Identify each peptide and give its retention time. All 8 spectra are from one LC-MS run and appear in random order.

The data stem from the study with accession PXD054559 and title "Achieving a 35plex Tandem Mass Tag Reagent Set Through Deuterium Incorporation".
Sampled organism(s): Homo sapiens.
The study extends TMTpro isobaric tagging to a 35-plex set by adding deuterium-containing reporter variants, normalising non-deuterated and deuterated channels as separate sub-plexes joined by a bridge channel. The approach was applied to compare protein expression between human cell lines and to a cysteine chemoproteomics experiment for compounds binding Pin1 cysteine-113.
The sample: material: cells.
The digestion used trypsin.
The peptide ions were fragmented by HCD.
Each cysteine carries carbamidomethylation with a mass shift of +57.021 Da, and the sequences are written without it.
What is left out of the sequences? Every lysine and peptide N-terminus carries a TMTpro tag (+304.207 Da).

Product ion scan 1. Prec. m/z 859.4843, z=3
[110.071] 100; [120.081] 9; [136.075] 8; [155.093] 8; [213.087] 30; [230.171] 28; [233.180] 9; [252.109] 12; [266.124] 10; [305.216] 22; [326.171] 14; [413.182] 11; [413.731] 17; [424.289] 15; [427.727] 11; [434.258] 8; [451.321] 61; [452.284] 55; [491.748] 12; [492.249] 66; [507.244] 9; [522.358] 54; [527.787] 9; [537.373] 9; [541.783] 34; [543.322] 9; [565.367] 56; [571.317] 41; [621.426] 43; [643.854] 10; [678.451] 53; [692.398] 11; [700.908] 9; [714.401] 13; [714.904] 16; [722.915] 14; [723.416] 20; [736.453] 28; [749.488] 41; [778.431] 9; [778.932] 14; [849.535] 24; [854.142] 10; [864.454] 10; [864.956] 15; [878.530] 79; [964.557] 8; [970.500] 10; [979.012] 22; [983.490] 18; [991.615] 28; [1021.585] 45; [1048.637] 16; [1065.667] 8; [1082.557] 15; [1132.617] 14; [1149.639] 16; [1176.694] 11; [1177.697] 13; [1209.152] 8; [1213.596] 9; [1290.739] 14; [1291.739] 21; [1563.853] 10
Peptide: FIIAEIGQNHQGDLDVAK - 0.99
Assigned peaks:
m/z 110.071: H immonium
m/z 120.081: F immonium
m/z 252.109: int(NH)
m/z 266.124: int(HQ)
m/z 305.216: tag ion
m/z 424.289: a1
m/z 451.321: y1
m/z 452.284: b1
m/z 522.358: y2
m/z 537.373: a2
m/z 565.367: b2
m/z 621.426: y3
m/z 643.854: y9^2+
m/z 678.451: b3
m/z 714.401: b10^2+
m/z 714.904: b10^2+ isotope
m/z 736.453: y4
m/z 749.488: b4
m/z 778.431: b11^2+
m/z 778.932: b11^2+ isotope
m/z 849.535: y5
m/z 864.454: b13^2+
m/z 864.956: b13^2+ isotope
m/z 878.530: b5
m/z 964.557: y6
m/z 991.615: b6
m/z 1021.585: y7
m/z 1048.637: b7
m/z 1132.617: y8-NH3
m/z 1149.639: y8
m/z 1176.694: b8
m/z 1177.697: b8 isotope
m/z 1290.739: b9
m/z 1291.739: b9 isotope
Eluted at 77.3 min

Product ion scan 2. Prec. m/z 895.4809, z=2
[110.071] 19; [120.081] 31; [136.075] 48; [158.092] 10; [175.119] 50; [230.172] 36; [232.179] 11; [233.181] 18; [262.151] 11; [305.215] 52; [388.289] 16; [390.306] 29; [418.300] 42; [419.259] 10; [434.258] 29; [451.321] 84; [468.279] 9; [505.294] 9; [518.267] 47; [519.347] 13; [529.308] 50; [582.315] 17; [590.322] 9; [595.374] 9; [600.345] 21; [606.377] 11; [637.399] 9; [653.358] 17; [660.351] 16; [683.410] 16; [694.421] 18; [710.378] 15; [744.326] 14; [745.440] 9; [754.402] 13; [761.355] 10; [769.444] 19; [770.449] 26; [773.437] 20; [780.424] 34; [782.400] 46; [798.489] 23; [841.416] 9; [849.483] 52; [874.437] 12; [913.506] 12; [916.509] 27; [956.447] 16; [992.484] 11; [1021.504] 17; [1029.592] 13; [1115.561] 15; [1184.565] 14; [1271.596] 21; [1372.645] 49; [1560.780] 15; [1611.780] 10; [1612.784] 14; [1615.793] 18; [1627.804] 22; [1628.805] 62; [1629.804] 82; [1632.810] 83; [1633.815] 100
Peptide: ITSYFLNEGSQAR - 0.90
Assigned peaks:
m/z 120.081: F immonium
m/z 136.075: Y immonium
m/z 158.092: y1-NH3
m/z 175.119: y1
m/z 305.215: tag ion
m/z 390.306: a1
m/z 418.300: b1
m/z 518.267: y5
m/z 519.347: b2
m/z 606.377: b3
m/z 744.326: y7-NH3
m/z 761.355: y7
m/z 769.444: b4
m/z 874.437: y8
m/z 916.509: b5
m/z 1021.504: y9
m/z 1029.592: b6
m/z 1184.565: y10
m/z 1271.596: y11
m/z 1372.645: y12
Eluted at 62.9 min

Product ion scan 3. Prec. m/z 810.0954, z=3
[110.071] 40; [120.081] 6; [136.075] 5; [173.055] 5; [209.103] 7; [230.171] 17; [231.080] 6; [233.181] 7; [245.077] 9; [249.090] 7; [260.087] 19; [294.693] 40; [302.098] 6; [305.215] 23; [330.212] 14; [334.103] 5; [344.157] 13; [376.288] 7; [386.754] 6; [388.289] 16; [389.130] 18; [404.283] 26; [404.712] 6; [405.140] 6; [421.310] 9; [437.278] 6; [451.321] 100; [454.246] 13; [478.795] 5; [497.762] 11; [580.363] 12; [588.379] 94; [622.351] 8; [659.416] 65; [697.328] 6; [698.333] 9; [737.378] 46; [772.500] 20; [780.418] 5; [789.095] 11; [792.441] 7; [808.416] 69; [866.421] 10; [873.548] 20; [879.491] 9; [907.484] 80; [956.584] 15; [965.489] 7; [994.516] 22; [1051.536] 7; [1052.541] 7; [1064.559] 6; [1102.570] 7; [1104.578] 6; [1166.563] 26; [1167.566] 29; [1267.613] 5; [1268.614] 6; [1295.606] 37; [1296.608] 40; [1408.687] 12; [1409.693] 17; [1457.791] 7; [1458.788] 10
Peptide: VW[+31.9898]DAVSGDELM[+15.9949]TLAHK - 0.90
Assigned peaks:
m/z 110.071: H immonium
m/z 173.055: int(GD)
m/z 209.103: int(AH)
m/z 231.080: int(M[+15.9949]T-H2O)
m/z 245.077: int(DE)
m/z 249.090: int(M[+15.9949]T)
m/z 260.087: int(SGD)
m/z 294.693: y2^2+
m/z 302.098: int(GDE)
m/z 305.215: tag ion
m/z 330.212: y3^2+
m/z 334.103: int(W[+31.9898]D)
m/z 376.288: a1
m/z 386.754: y4^2+
m/z 389.130: int(SGDE)
m/z 404.283: b1
m/z 405.140: int(W[+31.9898]DA)
m/z 437.278: y5^2+
m/z 451.321: y1
m/z 588.379: y2
m/z 622.351: b2
m/z 659.416: y3
m/z 737.378: b3
m/z 772.500: y4
m/z 780.418: a4
m/z 808.416: b4
m/z 873.548: y5
m/z 879.491: a5
m/z 907.484: b5
m/z 956.584: y6-CH4SO
m/z 994.516: b6
m/z 1051.536: b7
m/z 1052.541: b7 isotope
m/z 1166.563: b8
m/z 1167.566: b8 isotope
m/z 1267.613: a9
m/z 1268.614: a9 isotope
m/z 1295.606: b9
m/z 1296.608: b9 isotope
m/z 1408.687: b10
m/z 1409.693: b10 isotope
m/z 1457.791: y11-CH4SO
m/z 1458.788: y11-CH4SO isotope
Eluted at 70.0 min

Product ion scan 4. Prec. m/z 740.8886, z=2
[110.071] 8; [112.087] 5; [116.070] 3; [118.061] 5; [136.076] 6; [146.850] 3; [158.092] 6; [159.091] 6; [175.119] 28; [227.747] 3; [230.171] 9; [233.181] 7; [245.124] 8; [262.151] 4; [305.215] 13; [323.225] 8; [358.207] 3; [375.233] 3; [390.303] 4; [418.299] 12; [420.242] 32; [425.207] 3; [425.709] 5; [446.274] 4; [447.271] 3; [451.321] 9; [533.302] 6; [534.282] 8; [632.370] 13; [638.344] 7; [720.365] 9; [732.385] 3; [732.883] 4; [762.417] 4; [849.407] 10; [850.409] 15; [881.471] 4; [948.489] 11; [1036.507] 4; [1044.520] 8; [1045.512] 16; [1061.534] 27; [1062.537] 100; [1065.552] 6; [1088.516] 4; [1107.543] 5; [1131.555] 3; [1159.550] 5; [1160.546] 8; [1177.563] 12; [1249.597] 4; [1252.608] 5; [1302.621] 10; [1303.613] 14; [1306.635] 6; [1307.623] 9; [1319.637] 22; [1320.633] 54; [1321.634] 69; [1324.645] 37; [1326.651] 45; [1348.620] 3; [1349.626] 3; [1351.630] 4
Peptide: N[+0.9840]NWEVSALSR - 0.99
Assigned peaks:
m/z 112.087: R-NH3 immonium
m/z 158.092: y1-NH3
m/z 159.091: W immonium
m/z 175.119: y1
m/z 245.124: y2-NH3
m/z 262.151: y2
m/z 305.215: tag ion
m/z 358.207: y3-NH3
m/z 375.233: y3
m/z 420.242: b1
m/z 446.274: y4
m/z 533.302: y5
m/z 534.282: b2
m/z 632.370: y6
m/z 720.365: b3
m/z 732.385: precursor-NH3^2+
m/z 732.883: precursor-NH3^2+ isotope
m/z 849.407: b4
m/z 948.489: b5
m/z 1044.520: y9-NH3
m/z 1061.534: y9
m/z 1088.516: b7-H2O
m/z 1306.635: b9
Eluted at 44.5 min

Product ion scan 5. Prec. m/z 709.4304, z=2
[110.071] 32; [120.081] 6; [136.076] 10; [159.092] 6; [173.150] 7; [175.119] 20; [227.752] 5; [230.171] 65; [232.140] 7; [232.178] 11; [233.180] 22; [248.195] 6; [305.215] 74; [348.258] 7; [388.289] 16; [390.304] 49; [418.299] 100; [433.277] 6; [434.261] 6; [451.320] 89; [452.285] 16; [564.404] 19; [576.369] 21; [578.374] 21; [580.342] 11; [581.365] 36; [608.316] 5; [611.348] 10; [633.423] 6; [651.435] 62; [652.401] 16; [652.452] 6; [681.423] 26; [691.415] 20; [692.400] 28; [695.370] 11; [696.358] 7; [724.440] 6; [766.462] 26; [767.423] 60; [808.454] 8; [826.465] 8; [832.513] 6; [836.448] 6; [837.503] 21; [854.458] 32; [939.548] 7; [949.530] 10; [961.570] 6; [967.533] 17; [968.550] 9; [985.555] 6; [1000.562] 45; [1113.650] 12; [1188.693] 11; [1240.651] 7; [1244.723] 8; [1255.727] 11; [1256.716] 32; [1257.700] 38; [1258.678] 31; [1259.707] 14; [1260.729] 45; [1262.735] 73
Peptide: IYADSLK - 0.99
Assigned peaks:
m/z 136.076: Y immonium
m/z 305.215: tag ion
m/z 390.304: a1
m/z 418.299: b1
m/z 451.320: y1
m/z 564.404: y2
m/z 581.365: b2
m/z 633.423: y3-H2O
m/z 651.435: y3
m/z 652.401: b3
m/z 766.462: y4
m/z 767.423: b4
m/z 826.465: a5
m/z 836.448: b5-H2O
m/z 837.503: y5
m/z 854.458: b5
m/z 939.548: a6
m/z 949.530: b6-H2O
m/z 967.533: b6
m/z 1000.562: y6
Eluted at 45.4 min

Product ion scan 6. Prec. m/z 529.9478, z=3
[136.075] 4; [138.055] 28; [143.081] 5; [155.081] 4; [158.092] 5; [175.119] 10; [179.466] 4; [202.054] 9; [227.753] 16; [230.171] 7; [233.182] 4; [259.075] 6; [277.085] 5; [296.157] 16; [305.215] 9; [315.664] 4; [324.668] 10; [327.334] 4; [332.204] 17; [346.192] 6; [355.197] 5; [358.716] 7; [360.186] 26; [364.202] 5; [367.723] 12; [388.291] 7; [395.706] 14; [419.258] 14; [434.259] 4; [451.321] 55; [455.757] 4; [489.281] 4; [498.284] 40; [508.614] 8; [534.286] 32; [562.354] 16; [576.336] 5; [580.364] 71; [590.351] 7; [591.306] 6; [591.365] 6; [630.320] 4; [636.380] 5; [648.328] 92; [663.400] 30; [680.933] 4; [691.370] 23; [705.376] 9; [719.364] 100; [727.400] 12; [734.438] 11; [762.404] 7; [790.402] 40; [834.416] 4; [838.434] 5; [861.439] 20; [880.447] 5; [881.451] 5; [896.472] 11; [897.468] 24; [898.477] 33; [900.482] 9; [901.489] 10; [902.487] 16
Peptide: NN[+0.9840]GGAAAM[+15.9949]EK - 0.98
Assigned peaks:
m/z 143.081: int(AA)
m/z 259.075: int(M[+15.9949]E-H2O)
m/z 277.085: int(M[+15.9949]E)
m/z 305.215: tag ion
m/z 332.204: y3-CH4SO^2+
m/z 355.197: y3-H2O^2+
m/z 364.202: y3^2+
m/z 419.258: b1
m/z 451.321: y1
m/z 508.614: precursor-CH4SO^3+
m/z 534.286: b2
m/z 562.354: y2-H2O
m/z 580.364: y2
m/z 591.306: b3
m/z 630.320: b4-H2O
m/z 648.328: b4
m/z 663.400: y3-CH4SO
m/z 691.370: a5
m/z 719.364: b5
m/z 727.400: y3
m/z 734.438: y4-CH4SO
m/z 762.404: a6
m/z 790.402: b6
m/z 861.439: b7
Eluted at 11.9 min

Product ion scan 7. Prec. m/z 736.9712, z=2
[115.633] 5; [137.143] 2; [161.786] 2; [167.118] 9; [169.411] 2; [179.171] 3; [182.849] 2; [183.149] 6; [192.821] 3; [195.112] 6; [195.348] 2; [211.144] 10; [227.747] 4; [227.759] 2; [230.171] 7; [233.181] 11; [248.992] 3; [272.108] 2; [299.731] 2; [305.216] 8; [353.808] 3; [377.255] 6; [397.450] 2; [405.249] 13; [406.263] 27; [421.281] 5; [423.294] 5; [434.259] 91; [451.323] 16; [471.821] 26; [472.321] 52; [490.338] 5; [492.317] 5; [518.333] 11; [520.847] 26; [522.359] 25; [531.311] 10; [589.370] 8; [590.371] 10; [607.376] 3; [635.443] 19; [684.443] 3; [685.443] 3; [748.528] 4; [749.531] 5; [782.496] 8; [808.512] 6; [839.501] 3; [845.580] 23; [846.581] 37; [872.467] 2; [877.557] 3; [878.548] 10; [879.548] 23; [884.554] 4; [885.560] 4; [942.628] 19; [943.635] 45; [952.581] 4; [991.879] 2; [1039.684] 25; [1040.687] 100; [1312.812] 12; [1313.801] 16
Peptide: EPPPLLAK - 0.99
Assigned peaks:
m/z 305.216: tag ion
m/z 405.249: int(PPPL)
m/z 406.263: a1
m/z 421.281: int(PPLL)
m/z 423.294: y5^2+
m/z 434.259: b1
m/z 451.323: y1
m/z 471.821: y6^2+
m/z 492.317: int(PPLLA)
m/z 518.333: int(PPPLL)
m/z 522.359: y2
m/z 531.311: b2
m/z 589.370: int(PPPLLA)
m/z 635.443: y3
m/z 748.528: y4
m/z 845.580: y5
m/z 942.628: y6
m/z 1039.684: y7
Eluted at 53.6 min

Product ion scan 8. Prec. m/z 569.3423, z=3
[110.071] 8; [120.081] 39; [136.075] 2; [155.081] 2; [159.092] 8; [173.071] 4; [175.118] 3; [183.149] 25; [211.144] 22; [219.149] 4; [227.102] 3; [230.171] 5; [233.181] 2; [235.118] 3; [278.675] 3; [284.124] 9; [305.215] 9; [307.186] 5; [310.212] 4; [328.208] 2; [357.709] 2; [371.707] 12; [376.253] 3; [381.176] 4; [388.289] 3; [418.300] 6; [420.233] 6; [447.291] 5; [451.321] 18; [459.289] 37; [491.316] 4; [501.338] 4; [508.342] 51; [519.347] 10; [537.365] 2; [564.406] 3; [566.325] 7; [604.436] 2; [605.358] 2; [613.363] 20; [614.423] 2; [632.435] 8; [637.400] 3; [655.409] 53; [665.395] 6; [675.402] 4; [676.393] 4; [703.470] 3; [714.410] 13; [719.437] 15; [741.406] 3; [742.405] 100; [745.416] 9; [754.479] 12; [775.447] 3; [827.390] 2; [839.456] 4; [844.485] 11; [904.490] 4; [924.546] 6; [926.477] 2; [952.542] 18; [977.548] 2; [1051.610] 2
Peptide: PGPGEPLVFGK - 0.99
Assigned peaks:
m/z 120.081: F immonium
m/z 155.081: int(GP)
m/z 183.149: int(PL-CO)
m/z 211.144: int(PL)
m/z 227.102: int(EP)
m/z 284.124: int(PGE)
m/z 305.215: tag ion
m/z 310.212: int(PLV)
m/z 328.208: y3^2+
m/z 381.176: int(PGEP)
m/z 451.321: y1
m/z 459.289: b2
m/z 491.316: y2-NH3
m/z 508.342: y2
m/z 613.363: b4
m/z 637.400: y3-H2O
m/z 655.409: y3
m/z 714.410: a5
m/z 742.405: b5
m/z 754.479: y4
m/z 839.456: b6
m/z 924.546: a7
m/z 952.542: b7
m/z 1051.610: b8
Eluted at 62.1 min